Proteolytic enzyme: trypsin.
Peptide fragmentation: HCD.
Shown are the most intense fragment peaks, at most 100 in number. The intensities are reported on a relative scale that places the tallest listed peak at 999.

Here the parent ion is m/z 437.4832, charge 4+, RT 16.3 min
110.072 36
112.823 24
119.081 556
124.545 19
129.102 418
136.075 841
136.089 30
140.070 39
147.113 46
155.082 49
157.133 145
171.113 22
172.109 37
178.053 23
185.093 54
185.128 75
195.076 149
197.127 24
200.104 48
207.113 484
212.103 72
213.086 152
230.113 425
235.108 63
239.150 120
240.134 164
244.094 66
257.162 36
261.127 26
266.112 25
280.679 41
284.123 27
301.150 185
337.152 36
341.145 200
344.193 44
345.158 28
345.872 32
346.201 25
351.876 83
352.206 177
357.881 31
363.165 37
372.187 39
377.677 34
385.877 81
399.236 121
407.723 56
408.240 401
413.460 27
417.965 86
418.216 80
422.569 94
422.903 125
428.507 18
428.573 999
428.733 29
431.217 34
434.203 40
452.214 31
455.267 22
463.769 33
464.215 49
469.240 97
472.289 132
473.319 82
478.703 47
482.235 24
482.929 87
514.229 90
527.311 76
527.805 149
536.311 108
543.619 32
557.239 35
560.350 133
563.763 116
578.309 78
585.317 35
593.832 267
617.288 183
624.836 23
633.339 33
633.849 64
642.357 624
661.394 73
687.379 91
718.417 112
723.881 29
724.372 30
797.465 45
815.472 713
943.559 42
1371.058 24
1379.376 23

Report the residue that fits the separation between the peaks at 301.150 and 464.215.
The two peaks differ by 163.065; this matches tyrosine (Y), residue mass 163.063.

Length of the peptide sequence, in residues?
The peptide has 16 residues.

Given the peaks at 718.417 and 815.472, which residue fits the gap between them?
The gap equals 97.055 and corresponds to proline (P), which has a residue mass of 97.053.

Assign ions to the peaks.
147.113 y1
473.319 y4
560.350 y5
280.679 y5^2
661.394 y6
718.417 y7
815.472 y8
408.240 y8^2
943.559 y9
472.289 y9^2
536.311 y10^2
357.881 y10^3
593.832 y11^2
642.357 y12^2
428.573 y12^3
723.881 y13^2
482.929 y13^3
230.113 b2
301.150 b3
464.215 b4
129.102 y1-H2O
797.465 y8-H2O
399.236 y8-H2O^2
463.769 y9-NH3^2
527.311 y10-H2O^2
527.805 y10-NH3^2
585.317 y11-NH3^2
633.849 y12-NH3^2
212.103 b2-H2O
213.086 b2-NH3
284.123 b3-NH3
155.082 internal-PG
171.113 internal-GL
172.109 internal-QA-CO
200.104 internal-QA
207.113 internal-AY-CO
235.108 internal-AY
244.094 internal-DQ
257.162 internal-QK
341.145 internal-PDQ
363.165 internal-QAY
372.187 internal-DQK
469.240 internal-PDQK
136.075 immonium Y

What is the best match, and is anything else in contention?
1) TQAYPDQKPGTSGLRK [0.99]

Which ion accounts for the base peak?
The identity of the m/z 428.573 peak is y12^3: the last 12 residues (PDQKPGTSGLRK), charge 3+.

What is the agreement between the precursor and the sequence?
Calculation gives m/z 437.4838, hence an error of -1.3 ppm.

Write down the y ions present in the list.
y1, y4, y5, y6, y7, y8, y9, y10, y11, y12 and y13.